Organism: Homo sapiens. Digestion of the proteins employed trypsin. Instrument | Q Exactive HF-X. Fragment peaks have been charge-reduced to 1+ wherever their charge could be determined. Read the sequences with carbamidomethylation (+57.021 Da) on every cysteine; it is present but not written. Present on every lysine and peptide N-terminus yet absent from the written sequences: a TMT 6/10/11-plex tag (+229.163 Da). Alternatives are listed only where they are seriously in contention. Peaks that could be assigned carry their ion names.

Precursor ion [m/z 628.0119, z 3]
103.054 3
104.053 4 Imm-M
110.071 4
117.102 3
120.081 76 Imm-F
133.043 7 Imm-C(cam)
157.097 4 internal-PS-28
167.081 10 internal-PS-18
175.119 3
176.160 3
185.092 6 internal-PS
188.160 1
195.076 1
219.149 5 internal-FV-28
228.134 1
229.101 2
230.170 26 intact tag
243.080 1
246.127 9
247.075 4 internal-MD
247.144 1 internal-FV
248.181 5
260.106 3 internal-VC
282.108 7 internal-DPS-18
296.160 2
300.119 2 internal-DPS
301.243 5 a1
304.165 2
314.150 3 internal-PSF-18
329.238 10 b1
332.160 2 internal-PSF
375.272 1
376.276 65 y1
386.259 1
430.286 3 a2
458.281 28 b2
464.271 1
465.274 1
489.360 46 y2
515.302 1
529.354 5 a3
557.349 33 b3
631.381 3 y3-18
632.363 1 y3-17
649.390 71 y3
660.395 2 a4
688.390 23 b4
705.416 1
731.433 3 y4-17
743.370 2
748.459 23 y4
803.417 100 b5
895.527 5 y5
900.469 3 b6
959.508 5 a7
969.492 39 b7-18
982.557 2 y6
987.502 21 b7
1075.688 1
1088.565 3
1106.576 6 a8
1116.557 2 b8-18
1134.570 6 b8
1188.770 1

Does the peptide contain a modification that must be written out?
None.

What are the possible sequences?
VEVMDPSFVCLK - confident

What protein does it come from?
Prosaposin (PSAP, P07602), residues 467 to 478.

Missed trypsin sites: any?
Count: 0.